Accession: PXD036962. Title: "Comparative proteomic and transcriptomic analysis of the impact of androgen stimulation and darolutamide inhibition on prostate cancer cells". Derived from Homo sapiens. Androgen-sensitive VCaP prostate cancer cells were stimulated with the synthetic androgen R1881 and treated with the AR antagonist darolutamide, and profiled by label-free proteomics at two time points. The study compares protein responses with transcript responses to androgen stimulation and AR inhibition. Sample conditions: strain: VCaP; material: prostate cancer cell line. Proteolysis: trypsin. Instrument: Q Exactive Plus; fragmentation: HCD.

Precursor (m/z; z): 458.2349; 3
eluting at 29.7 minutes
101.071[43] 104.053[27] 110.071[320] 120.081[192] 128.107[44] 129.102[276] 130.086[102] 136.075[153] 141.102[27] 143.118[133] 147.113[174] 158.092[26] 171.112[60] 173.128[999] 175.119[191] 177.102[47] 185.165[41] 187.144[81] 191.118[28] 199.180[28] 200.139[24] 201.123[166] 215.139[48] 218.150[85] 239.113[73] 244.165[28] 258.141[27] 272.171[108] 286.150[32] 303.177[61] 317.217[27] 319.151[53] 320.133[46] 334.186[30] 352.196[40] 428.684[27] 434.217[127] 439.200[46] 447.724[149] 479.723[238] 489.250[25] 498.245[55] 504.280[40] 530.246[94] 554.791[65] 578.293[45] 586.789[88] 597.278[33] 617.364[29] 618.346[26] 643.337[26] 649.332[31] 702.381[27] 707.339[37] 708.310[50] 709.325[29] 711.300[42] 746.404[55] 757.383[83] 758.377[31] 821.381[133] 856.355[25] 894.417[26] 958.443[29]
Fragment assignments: y1 +K 147.11; y2 +A 218.15; y3 +V 317.22; y5 +NM(+15.99) 578.29; y6 +E 707.34; y7 +N 821.38; y8 +H 958.44; y8++ 479.72; y9++ +T 530.25; y10++ +L 586.79; y11++ +L 643.34; b2 +SL 201.12; y1-H2O 129.10; y1-NH3 130.09; y2-H2O 200.14; y7-CH4SO 757.38; y8-CH4SO++ 447.72; y9-CH4SO++ 498.25; y10-CH4SO++ 554.79; b6-NH3 649.33; a2 173.13; int(VA-CO) 143.12; int(VA) 171.11; int(LT-CO) 187.14; int(LT) 215.14; int(TH) 239.11; int(LTH-H2O) 334.19; int(LTH) 352.20; Imm-M 104.05; Imm-H 110.07
Suggested sequence: SLLTHNENM(+15.99)VAK (firm, 99%)
Mods: oxidation on M9
Formula: C57H97N17O20S
Precursor error: +0.9 ppm
Bond coverage: 10 of 11
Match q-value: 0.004
Protein: Large ribosomal subunit protein uL1 (RPL10A, P62906)
Organism: Homo sapiens
Specificity: one end was not made by the enzyme
Stretches of unproven order: N8-M9